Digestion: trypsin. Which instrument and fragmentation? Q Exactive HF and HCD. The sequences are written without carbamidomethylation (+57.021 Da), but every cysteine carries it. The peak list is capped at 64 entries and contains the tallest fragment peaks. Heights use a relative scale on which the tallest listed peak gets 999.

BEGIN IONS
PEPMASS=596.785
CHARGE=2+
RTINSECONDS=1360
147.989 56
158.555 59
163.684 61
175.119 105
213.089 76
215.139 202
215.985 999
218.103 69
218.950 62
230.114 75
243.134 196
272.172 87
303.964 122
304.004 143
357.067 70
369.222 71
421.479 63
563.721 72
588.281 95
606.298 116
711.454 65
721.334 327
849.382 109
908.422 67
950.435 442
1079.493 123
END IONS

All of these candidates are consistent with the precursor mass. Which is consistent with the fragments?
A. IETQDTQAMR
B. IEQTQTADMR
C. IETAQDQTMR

Pick A, IETQDTQAMR. Compare the matched b and y ions: 7 for A, 5 for B and 5 for C.

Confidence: very strong, 99%
Matched peaks: 175.119 -> y1; 215.139 -> a2; 230.114 -> int TQ; 243.134 -> b2; 588.281 -> precursor-NH3^2; 606.298 -> y5; 721.334 -> y6; 849.382 -> y7; 950.435 -> y8; 1079.493 -> y9